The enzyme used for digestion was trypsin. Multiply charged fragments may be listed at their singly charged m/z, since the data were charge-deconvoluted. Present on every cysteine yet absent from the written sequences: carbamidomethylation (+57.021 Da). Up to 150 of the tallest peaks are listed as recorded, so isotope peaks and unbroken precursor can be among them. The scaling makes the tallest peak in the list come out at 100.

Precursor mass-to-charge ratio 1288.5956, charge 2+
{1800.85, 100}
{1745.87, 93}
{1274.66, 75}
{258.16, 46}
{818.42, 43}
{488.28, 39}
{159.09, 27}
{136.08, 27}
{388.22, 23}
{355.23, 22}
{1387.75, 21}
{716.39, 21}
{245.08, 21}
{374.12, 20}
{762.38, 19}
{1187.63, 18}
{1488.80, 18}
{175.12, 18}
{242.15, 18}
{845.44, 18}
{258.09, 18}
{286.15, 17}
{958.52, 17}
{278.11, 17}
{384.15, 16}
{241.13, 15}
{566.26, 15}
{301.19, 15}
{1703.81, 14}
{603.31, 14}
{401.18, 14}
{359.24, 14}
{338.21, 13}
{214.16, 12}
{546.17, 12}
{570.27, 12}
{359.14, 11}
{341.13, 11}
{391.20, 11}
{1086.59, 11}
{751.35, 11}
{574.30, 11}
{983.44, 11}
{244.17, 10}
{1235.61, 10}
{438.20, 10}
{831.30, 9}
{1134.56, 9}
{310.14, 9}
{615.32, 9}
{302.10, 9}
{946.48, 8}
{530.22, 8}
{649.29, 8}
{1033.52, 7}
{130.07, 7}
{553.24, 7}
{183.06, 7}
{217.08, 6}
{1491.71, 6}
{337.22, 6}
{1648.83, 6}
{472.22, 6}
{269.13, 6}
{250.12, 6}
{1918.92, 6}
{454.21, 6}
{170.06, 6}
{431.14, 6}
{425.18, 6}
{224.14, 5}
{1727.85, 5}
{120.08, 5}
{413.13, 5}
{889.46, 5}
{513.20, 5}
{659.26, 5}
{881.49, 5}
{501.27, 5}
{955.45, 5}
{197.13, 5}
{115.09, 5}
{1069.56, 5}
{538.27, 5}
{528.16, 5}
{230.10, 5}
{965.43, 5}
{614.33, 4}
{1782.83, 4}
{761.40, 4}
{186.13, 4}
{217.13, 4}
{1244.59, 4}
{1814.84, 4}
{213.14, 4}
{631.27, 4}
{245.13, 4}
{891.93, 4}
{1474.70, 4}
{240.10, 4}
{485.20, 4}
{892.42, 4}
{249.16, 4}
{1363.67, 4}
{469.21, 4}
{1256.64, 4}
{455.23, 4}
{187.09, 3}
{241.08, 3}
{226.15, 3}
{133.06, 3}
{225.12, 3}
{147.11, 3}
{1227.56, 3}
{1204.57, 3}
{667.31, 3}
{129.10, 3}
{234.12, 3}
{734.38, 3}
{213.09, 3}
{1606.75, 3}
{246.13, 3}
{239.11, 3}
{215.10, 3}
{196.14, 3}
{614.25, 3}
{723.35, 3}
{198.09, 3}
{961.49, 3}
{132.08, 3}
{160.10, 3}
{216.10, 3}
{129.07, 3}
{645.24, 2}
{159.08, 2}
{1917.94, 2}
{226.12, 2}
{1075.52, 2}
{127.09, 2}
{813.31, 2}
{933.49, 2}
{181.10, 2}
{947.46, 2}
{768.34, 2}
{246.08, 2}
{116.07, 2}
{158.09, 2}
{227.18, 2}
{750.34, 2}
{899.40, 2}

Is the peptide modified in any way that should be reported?
None to report.

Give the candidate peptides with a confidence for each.
WVDEEGDPCTISTQLELDEALR (0.99)

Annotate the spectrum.
175.12 = y1, 359.24 = y3, 488.28 = y4, 603.31 = y5, 716.39 = y6, 845.44 = y7, 958.52 = y8, 1086.59 = y9, 1187.63 = y10, 1274.66 = y11, 1387.75 = y12, 1488.80 = y13, 1648.83 = y14, 1745.87 = y15, 1917.94 = y17, 286.15 = b2, 401.18 = b3, 530.22 = b4, 659.26 = b5, 158.09 = y1-NH3, 1069.56 = y9-NH3, 1256.64 = y11-H2O, 1727.85 = y15-H2O, 813.31 = b7-H2O, 258.16 = a2, 631.27 = a5, 302.10 = int EGD, 341.13 = int PCT-H2O, 359.14 = int PCT, 374.12 = int DEE, 431.14 = int DEEG, 472.22 = int PCTI, 159.09 = immonium W, 160.10 = immonium W iso1

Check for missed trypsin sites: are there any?
Missed cleavages: none.

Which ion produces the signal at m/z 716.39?
The peak at m/z 716.39 is the ion y6, which here means the last 6 residues (LDEALR), charge 1+.

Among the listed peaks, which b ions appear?
b2, b3, b4 and b5.

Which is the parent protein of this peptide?
SFRICE_033736 (SFRICE_033736, A0A2H1W967, Spodoptera frugiperda), residues 59 to 80 (shared; other genes: 3).